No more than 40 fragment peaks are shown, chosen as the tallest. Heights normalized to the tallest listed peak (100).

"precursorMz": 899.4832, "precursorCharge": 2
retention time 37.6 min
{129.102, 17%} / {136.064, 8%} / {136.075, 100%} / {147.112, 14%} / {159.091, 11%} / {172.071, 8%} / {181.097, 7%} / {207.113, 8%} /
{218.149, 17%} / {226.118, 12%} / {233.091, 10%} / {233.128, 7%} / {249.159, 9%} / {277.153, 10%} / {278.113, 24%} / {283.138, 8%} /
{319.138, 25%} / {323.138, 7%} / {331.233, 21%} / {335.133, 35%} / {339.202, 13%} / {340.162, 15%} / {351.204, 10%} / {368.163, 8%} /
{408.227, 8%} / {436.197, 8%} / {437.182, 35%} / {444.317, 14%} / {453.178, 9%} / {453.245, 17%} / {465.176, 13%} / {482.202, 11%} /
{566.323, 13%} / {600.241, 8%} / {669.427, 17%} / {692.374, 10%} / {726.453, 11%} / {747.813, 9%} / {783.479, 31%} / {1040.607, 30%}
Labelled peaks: 147.112 (y1 +K) | 218.149 (y2 +A) | 331.233 (y3 +L) | 444.317 (y4 +I) | 669.427 (y7 +PGA) | 726.453 (y8 +G) | 1040.607 (y12) | 278.113 (b2 +YN) | 335.133 (b3 +G) | 482.202 (b4 +F) | 129.102 (y1-H2O) | 465.176 (b4-NH3) | 172.071 (int(NG)) | 226.118 (int(PGA)) | 249.159 (int(YL-CO)) | 277.153 (int(YL)) | 283.138 (int(GPGA)) | 319.138 (int(NGF)) | 339.202 (int(PGAI)) | 136.075 (imm Y)
Leading candidate: YNGFYLGSIGGPGAILAK
Reliability: 99%
Alternatives: none found
Modifications: none; Mass error: +3.2 ppm; Cleavages seen: 10 of 17; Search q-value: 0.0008; From protein: Fumarate hydratase (PF3D7_0927300, Q8I2N6); Taxon: Plasmodium falciparum; Measured neutral mass: 1796.952 Da; Order taken from the database: Y1-N2, Y5-L6, G7-G10, P12-A14

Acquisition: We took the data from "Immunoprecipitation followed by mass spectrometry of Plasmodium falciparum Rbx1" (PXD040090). The sample material stems from Plasmodium falciparum 3D7. Sample details: genotype: episomal PfRbx1-myc expression; treatment: Myc-Trap immunoprecipitation; extract: anti-Myc immunoprecipitate eluate. Digestion was done with trypsin. Instrument: Q Exactive HF; fragmentation: HCD.